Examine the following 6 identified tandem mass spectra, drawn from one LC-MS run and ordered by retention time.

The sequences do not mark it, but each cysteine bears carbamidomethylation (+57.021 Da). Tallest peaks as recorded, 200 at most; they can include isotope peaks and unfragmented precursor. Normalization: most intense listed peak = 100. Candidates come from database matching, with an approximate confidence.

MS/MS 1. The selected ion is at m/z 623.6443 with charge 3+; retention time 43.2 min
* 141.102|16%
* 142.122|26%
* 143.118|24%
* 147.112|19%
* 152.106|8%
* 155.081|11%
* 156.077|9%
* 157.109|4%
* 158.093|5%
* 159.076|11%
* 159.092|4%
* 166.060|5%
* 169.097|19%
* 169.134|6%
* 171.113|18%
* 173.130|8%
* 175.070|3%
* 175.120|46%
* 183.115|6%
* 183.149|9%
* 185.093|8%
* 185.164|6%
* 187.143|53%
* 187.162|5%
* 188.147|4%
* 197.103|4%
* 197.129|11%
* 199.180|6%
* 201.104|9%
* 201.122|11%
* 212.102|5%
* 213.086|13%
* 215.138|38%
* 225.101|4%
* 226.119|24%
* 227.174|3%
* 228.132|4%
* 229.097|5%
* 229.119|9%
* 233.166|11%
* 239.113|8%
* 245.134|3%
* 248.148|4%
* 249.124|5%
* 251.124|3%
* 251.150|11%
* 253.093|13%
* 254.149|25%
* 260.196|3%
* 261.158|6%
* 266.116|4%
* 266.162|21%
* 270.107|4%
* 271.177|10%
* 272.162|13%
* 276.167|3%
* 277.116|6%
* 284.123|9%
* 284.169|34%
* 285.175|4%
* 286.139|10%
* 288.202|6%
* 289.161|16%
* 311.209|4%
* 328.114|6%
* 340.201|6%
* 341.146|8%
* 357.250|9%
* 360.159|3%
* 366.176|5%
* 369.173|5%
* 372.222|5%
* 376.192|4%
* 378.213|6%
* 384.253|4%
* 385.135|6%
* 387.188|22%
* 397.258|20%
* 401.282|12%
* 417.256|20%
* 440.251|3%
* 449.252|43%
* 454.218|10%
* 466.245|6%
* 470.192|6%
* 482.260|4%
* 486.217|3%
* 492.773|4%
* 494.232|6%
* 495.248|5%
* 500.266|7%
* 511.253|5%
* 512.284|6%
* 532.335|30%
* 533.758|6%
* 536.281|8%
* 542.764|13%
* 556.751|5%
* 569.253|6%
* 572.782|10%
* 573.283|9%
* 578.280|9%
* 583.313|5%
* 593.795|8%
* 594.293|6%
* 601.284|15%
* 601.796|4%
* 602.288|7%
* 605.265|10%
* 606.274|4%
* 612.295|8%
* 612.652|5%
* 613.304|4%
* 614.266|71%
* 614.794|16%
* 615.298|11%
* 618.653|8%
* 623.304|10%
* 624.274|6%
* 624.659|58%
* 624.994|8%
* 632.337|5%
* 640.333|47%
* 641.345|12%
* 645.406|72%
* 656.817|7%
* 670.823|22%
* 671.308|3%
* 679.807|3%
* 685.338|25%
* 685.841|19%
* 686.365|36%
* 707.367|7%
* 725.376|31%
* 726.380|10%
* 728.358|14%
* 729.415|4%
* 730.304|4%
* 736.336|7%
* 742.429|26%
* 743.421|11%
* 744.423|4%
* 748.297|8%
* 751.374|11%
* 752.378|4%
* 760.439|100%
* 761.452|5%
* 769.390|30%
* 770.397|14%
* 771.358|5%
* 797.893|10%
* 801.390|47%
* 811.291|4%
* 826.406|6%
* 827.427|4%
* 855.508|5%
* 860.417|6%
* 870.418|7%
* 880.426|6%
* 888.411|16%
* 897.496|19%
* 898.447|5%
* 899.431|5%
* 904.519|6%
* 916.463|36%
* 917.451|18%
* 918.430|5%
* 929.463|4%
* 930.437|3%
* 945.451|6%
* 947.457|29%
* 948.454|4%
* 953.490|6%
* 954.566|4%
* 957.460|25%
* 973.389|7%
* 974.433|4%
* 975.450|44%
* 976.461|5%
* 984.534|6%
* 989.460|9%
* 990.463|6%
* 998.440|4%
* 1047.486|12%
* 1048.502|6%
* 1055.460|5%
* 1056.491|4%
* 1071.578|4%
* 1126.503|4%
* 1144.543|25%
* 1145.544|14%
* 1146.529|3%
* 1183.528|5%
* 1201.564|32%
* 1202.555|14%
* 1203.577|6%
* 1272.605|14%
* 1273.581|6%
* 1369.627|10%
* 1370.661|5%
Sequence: ITGLDPAGPMFEGADIHK, probability 99%
Fragment ions: {"147.112": "y1", "187.143": "a2", "188.147": "a2+i", "197.129": "b2-H2O", "215.138": "b2", "226.119": "int. PAG", "254.149": "b3-H2O", "266.162": "y2-H2O", "272.162": "b3", "284.123": "int. DPA", "284.169": "y2", "285.175": "y2+i", "286.139": "int. GLD", "341.146": "int. DPAG", "366.176": "int. DIH", "376.192": "y7-H2O(2+)", "387.188": "int. TGLD", "397.258": "y3", "482.260": "b5-H2O", "495.248": "y4-NH3", "500.266": "b5", "512.284": "y4", "572.782": "y10(2+)", "573.283": "y10(2+)+i", "583.313": "y5", "601.284": "y11(2+)", "640.333": "y6", "685.338": "y13(2+)", "685.841": "y13(2+)+i", "707.367": "b8-H2O", "725.376": "b8", "726.380": "b8+i", "751.374": "y7-H2O", "752.378": "y7-H2O+i", "769.390": "y7", "770.397": "y7+i", "898.447": "y8-H2O", "899.431": "y8-NH3", "916.463": "y8", "953.490": "b10", "1047.486": "y9", "1144.543": "y10", "1145.544": "y10+i", "1201.564": "y11", "1272.605": "y12", "1369.627": "y13"}

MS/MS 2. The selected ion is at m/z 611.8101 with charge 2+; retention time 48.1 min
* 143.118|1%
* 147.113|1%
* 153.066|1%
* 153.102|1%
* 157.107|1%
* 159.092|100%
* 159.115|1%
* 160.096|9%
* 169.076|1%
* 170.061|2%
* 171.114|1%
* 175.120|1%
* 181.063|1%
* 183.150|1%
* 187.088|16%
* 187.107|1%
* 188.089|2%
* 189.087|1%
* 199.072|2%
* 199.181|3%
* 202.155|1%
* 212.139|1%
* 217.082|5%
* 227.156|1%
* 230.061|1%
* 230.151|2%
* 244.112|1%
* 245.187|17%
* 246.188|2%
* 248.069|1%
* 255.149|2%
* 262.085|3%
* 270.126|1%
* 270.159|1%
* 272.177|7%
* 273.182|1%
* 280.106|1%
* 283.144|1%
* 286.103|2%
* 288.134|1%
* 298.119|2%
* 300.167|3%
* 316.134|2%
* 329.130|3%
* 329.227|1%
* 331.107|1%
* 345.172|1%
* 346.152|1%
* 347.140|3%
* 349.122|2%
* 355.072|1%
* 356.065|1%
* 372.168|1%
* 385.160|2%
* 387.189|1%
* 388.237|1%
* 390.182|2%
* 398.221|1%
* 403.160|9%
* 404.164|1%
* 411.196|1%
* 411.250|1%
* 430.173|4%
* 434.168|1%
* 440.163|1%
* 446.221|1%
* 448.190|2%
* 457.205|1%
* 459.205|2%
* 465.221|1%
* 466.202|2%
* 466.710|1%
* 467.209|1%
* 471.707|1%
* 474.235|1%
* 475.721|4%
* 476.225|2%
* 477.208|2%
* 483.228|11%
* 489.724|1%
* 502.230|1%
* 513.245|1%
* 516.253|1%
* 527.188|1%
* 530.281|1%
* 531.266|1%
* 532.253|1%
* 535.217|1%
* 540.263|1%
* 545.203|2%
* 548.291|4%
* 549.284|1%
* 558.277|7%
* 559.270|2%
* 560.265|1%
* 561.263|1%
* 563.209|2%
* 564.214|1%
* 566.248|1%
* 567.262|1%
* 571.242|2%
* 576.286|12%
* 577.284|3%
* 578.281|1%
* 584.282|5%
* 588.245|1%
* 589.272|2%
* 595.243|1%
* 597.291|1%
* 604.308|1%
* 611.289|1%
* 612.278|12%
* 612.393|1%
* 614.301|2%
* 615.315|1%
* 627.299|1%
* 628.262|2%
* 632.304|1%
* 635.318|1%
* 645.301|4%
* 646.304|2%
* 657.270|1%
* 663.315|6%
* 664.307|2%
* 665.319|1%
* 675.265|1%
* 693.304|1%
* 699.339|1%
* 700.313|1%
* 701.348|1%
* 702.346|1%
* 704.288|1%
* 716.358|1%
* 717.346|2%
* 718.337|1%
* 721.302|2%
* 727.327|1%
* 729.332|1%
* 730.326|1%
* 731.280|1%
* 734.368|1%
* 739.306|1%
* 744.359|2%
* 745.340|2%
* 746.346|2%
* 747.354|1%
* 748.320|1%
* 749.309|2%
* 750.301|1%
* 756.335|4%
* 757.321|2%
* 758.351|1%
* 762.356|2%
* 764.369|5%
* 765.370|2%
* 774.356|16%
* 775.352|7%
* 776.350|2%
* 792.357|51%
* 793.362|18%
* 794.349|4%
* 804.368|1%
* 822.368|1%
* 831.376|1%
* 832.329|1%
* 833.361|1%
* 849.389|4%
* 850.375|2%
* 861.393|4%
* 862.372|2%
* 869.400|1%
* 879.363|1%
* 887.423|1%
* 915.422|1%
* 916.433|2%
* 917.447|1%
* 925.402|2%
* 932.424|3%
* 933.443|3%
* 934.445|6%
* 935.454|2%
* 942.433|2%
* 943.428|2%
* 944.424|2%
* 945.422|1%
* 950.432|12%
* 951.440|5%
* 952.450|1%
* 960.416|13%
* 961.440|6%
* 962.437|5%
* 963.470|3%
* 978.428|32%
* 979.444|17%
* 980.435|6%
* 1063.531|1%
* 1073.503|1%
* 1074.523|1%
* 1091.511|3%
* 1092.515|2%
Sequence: KTCSVSEWII, probability 99%
Fragment ions: {"159.092": "imm. W", "160.096": "imm. W+i", "187.107": "int. SV", "189.087": "int. SE-CO", "199.072": "int. SE-H2O", "202.155": "a2", "212.139": "b2-H2O", "217.082": "int. SE", "230.061": "int. CS-H2O", "230.151": "b2", "245.187": "y2", "246.188": "y2+i", "248.069": "int. CS", "262.085": "int. TC", "329.130": "int. CSV-H2O", "347.140": "int. CSV", "372.168": "b3-H2O", "390.182": "b3", "403.160": "int. SEW", "404.164": "int. SEW+i", "434.168": "int. CSVS", "448.190": "int. TCSV", "459.205": "b4-H2O", "477.208": "b4", "489.724": "b8(2+)", "502.230": "int. VSEW", "548.291": "a5", "558.277": "b5-H2O", "576.286": "b5", "577.284": "b5+i", "635.318": "a6", "645.301": "b6-H2O", "646.304": "b6-H2O+i", "663.315": "b6", "774.356": "b7-H2O", "775.352": "b7-H2O+i", "776.350": "b7-H2O+2i", "792.357": "b7", "793.362": "b7+i", "960.416": "b8-H2O", "978.428": "b8", "1063.531": "a9", "1073.503": "b9-H2O", "1091.511": "b9", "1092.515": "b9+i"}

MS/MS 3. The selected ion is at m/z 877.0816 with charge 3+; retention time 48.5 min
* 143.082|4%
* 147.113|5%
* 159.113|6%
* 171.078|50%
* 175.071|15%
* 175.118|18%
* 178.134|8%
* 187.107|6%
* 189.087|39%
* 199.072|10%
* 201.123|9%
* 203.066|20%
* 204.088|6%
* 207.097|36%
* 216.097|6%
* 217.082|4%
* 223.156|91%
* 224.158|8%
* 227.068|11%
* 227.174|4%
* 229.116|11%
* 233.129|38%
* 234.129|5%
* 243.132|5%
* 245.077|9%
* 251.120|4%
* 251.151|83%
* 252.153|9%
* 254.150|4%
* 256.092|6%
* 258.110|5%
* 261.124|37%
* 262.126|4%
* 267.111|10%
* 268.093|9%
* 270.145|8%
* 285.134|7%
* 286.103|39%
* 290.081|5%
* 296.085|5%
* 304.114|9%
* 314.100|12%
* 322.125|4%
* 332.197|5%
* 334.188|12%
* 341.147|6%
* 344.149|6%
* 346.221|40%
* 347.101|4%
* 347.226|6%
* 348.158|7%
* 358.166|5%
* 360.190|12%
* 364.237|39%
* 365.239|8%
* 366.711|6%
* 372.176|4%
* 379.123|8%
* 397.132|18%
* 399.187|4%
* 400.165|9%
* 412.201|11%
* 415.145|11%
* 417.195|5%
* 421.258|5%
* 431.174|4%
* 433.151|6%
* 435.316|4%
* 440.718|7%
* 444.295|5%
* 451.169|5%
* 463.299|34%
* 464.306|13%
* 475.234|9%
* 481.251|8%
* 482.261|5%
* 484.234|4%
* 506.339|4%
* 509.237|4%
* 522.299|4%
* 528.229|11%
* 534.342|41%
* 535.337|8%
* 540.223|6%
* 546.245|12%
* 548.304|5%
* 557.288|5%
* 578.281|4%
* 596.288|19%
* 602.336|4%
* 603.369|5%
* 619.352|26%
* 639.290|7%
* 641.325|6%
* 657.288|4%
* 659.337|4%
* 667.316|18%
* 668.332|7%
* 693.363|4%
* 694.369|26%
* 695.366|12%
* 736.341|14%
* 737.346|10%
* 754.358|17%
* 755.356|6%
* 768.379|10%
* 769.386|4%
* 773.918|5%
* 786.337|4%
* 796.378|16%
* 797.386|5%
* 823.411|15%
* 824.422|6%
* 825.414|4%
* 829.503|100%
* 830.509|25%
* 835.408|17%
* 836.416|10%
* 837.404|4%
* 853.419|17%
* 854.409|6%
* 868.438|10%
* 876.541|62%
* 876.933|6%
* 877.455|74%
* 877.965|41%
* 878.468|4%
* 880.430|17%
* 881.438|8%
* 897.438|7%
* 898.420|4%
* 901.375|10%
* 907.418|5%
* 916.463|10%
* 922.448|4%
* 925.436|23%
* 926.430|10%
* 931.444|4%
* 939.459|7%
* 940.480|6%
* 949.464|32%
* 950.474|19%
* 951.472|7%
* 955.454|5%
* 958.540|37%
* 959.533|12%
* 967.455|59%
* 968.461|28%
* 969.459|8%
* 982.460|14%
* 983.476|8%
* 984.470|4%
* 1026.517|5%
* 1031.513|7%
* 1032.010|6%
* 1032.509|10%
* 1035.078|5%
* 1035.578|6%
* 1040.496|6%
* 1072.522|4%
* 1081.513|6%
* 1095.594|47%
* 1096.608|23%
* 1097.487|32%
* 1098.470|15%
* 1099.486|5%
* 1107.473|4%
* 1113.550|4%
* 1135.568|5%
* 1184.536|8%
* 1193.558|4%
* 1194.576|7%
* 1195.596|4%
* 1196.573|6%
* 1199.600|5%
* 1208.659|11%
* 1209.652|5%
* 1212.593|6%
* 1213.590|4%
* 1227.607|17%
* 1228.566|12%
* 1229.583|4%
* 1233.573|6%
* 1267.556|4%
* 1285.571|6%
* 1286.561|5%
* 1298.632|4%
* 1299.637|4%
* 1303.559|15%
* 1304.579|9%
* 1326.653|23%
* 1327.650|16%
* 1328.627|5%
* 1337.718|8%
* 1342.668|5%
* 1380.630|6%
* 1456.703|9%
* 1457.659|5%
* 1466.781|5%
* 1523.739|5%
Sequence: HIIVACEGSPYVPVHFDASVEDST, probability 99%
Fragment ions: {"189.087": "y2-H2O", "207.097": "y2", "223.156": "a2", "224.158": "a2+i", "251.151": "b2", "252.153": "b2+i", "304.114": "y3-H2O", "322.125": "y3", "334.188": "int. PVH", "346.221": "b3-H2O", "347.101": "int. CEG", "347.226": "b3-H2O+i", "360.190": "int. PYV", "364.237": "b3", "365.239": "b3+i", "431.174": "int. SVED", "433.151": "y4-H2O", "440.718": "b8(2+)", "451.169": "y4", "463.299": "b4", "464.306": "b4+i", "475.234": "b9-H2O(2+)", "481.251": "int. PVHF", "484.234": "b9(2+)", "534.342": "b5", "667.316": "int. PVHFDA", "694.369": "b6", "695.366": "b6+i", "823.411": "b7", "824.422": "b7+i", "880.430": "b8", "881.438": "b8+i", "949.464": "b9-H2O", "950.474": "b9-H2O+i", "951.472": "b9-H2O+2i", "967.455": "b9", "968.461": "b9+i", "969.459": "b9+2i", "1031.513": "b19-H2O(2+)", "1032.010": "b19-H2O(2+)+i", "1032.509": "b19-H2O(2+)+2i", "1040.496": "b19(2+)", "1107.473": "y10", "1227.607": "b11", "1285.571": "y12-H2O", "1303.559": "y12", "1326.653": "b12", "1327.650": "b12+i"}

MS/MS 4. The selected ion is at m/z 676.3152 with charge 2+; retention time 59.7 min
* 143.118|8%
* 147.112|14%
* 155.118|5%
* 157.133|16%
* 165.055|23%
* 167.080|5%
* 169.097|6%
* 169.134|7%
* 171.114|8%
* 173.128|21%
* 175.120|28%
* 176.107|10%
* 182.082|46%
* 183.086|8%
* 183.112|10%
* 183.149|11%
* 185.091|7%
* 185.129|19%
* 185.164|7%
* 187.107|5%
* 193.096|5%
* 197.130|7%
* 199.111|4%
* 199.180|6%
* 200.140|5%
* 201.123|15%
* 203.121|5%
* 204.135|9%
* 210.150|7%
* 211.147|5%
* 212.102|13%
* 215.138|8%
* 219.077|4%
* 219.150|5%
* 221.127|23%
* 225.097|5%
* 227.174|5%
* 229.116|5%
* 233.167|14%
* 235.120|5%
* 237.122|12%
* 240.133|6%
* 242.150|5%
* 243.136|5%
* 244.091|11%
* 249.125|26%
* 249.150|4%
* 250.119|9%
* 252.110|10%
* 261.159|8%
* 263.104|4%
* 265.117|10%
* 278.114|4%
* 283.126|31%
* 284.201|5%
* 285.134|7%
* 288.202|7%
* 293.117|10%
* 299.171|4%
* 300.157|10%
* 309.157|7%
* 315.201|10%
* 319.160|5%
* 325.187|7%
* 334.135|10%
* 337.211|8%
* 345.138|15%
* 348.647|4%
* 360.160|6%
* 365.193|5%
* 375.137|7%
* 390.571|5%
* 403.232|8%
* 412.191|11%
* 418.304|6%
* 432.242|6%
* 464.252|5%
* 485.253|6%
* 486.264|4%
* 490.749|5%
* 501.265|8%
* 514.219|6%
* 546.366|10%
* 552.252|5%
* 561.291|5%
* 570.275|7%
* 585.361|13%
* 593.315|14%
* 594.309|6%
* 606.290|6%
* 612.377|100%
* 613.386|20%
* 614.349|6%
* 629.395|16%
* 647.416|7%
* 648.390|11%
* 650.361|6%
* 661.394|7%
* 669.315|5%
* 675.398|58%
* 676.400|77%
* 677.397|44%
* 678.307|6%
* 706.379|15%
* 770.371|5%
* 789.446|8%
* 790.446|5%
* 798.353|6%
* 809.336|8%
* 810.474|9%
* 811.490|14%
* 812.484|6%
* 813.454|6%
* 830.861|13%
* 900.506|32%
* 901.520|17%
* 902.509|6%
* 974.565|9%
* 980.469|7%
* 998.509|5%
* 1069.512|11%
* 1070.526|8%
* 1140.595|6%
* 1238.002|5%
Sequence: LGYTQDMIFTY, probability 90%
Fragment ions: {"143.118": "a2", "171.114": "b2", "182.082": "y1", "183.086": "y1+i", "265.117": "y2-H2O", "283.126": "y2", "412.191": "y3-H2O", "678.307": "b6", "809.336": "b7", "1069.512": "b9"}

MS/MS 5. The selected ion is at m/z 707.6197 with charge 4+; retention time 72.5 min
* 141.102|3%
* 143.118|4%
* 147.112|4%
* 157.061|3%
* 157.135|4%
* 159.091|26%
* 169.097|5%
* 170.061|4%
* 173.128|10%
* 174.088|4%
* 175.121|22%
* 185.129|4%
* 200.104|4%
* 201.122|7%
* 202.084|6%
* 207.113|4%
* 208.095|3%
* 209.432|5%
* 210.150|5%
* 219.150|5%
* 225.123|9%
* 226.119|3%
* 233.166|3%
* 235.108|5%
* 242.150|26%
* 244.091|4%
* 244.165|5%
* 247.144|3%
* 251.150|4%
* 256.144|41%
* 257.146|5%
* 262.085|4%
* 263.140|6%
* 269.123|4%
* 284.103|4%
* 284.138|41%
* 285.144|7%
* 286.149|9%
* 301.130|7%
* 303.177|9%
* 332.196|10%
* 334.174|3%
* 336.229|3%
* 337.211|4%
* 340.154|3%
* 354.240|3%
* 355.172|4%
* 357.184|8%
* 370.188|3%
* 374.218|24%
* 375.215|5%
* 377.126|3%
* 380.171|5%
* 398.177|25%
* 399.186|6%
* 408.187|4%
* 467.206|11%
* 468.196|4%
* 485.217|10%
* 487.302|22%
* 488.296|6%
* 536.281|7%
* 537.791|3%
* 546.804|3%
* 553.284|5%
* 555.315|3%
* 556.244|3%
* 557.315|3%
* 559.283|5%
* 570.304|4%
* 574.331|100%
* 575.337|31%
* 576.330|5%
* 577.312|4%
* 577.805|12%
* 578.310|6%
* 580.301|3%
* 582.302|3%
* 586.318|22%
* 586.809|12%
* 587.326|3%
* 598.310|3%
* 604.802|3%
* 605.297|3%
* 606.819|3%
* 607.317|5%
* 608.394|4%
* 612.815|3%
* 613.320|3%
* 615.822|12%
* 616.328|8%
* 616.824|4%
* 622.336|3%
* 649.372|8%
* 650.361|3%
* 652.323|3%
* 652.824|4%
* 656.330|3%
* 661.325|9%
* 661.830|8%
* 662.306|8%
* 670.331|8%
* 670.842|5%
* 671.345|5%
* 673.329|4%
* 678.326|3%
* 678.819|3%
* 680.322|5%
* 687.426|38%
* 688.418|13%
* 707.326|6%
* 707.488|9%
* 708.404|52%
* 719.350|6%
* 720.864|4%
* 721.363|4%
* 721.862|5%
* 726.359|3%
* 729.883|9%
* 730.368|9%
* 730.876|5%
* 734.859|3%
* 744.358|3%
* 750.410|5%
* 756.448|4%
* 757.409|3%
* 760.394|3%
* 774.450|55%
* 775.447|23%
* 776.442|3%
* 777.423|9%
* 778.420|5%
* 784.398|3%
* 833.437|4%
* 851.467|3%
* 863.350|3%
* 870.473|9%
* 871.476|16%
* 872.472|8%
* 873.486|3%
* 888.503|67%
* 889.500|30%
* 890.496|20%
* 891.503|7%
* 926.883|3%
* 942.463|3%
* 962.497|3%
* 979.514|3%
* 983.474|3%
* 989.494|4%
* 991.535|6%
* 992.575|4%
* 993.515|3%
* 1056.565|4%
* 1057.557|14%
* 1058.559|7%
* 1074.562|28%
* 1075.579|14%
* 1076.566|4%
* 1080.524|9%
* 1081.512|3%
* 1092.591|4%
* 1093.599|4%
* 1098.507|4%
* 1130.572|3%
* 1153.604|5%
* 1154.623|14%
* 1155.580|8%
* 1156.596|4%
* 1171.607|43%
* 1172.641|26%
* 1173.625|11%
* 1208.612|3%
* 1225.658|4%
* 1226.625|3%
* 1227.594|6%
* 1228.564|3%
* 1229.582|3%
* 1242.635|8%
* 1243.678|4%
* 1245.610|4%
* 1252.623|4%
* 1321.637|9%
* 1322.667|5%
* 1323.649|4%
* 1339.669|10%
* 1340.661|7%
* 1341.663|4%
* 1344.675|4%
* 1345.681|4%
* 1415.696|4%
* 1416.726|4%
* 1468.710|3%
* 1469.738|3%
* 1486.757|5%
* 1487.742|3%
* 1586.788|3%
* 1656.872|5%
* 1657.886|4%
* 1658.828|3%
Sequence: LQDGLLHITTCSFVAPWNSLSLAQR, probability 99%
Fragment ions: {"141.102": "int. AP-CO", "157.135": "int. LA-CO", "159.091": "imm. W", "169.097": "int. AP", "173.128": "int. SL-CO", "174.088": "int. NS-CO", "175.121": "y1", "185.129": "int. LA", "200.104": "int. AQ", "201.122": "int. SL", "202.084": "int. NS", "207.113": "int. SF-CO", "219.150": "int. FV-CO", "225.123": "b2-NH3", "235.108": "int. SF", "242.150": "b2", "244.091": "int. QD", "247.144": "int. FV", "251.150": "int. LH", "256.144": "int. PW-CO", "257.146": "int. PW-CO+i", "262.085": "int. TC", "284.138": "int. PW", "285.144": "int. PW+i", "286.149": "y2-NH3", "301.130": "int. WN", "303.177": "y2", "334.174": "int. SFV", "340.154": "b3-NH3", "357.184": "y3-NH3", "374.218": "y3", "485.217": "int. PWNS", "487.302": "y4", "537.791": "y9(2+)", "546.804": "b10(2+)", "557.315": "y5-NH3", "574.331": "y5", "575.337": "y5+i", "577.312": "y10-H2O(2+)", "577.805": "y10-NH3(2+)", "578.310": "y10-NH3(2+)+i", "586.318": "y10(2+)", "661.325": "b12-H2O(2+)", "661.830": "b12-H2O(2+)+i", "670.331": "b12(2+)", "687.426": "y6", "734.859": "b13-H2O(2+)", "756.448": "y7-H2O", "757.409": "y7-NH3", "760.394": "b7-NH3", "774.450": "y7", "775.447": "y7+i", "777.423": "b7", "778.420": "b7+i", "784.398": "b14-H2O(2+)", "870.473": "y8-H2O", "871.476": "y8-NH3", "872.472": "y8-NH3+i", "888.503": "y8", "889.500": "y8+i", "890.496": "y8+2i", "891.503": "y8+3i", "1056.565": "y9-H2O", "1057.557": "y9-NH3", "1058.559": "y9-NH3+i", "1074.562": "y9", "1075.579": "b10-NH3", "1092.591": "b10", "1093.599": "b10+i", "1153.604": "y10-H2O", "1171.607": "y10", "1225.658": "y11-NH3", "1242.635": "y11", "1252.623": "b11", "1321.637": "b12-H2O", "1322.667": "b12-NH3", "1339.669": "b12", "1340.661": "b12+i", "1341.663": "b12+2i", "1468.710": "b13-H2O", "1469.738": "b13-NH3", "1486.757": "b13", "1656.872": "b15", "1657.886": "b15+i"}

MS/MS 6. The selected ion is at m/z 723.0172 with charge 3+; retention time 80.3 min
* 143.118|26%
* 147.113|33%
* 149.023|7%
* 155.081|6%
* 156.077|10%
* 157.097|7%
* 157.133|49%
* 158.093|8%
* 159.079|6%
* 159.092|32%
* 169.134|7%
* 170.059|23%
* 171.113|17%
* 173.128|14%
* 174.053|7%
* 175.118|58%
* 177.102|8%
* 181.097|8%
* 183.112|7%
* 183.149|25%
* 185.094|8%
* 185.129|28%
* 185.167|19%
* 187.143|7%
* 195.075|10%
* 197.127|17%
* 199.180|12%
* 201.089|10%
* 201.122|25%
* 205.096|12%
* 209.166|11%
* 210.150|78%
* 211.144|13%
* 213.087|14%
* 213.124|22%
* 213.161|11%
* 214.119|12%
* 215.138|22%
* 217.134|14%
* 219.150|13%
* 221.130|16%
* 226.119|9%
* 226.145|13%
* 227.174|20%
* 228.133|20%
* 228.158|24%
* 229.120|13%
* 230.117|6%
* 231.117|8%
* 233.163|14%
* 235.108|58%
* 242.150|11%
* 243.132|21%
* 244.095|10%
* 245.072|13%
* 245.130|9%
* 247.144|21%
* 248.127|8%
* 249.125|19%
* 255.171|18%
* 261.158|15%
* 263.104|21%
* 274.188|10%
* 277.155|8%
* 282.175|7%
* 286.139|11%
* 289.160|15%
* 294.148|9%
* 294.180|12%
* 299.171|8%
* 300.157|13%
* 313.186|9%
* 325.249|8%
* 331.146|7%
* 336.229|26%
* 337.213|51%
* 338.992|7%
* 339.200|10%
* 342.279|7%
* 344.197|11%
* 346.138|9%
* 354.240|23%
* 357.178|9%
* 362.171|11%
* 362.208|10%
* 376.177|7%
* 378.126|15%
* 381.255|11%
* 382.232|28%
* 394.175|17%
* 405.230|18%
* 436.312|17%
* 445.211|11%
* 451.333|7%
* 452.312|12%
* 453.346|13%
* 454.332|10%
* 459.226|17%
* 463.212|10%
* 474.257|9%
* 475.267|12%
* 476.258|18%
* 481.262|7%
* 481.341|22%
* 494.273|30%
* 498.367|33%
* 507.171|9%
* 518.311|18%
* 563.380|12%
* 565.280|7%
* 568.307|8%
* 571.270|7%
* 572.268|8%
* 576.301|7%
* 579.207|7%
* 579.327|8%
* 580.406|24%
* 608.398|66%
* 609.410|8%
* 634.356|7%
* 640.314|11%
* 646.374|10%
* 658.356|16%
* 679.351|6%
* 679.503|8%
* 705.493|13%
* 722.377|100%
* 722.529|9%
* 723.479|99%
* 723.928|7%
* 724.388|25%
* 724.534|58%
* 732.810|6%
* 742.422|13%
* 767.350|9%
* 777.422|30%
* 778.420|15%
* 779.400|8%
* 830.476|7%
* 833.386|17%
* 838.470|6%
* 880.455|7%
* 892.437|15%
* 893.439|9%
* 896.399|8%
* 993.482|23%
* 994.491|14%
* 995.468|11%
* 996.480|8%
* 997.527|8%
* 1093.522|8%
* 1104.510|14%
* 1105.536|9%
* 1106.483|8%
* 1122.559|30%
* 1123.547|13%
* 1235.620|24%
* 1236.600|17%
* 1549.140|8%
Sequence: DFDELNVVIETDMQIMVR, probability 99%
Fragment ions: {"158.093": "y1-NH3", "175.118": "y1", "235.108": "a2", "263.104": "b2", "274.188": "y2", "378.126": "b3", "405.230": "y3", "507.171": "b4", "518.311": "y4", "646.374": "y5", "777.422": "y6", "778.420": "y6+i", "892.437": "y7", "893.439": "y7+i", "993.482": "y8", "994.491": "y8+i", "1104.510": "y9-H2O", "1235.620": "y10"}

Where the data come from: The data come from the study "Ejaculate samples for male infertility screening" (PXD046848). Sample: Homo sapiens. Ejaculate split; centrifugation separated seminal plasma and PBS-washed spermatozoa. SDS lysis, 1D-gel concentration, in-gel trypsin digestion. Nano-LC (Ultimate 3000) on a Q Exactive HF Orbitrap, label-free shotgun. The digestion used trypsin. The experiment used Q Exactive HF as its mass spectrometer.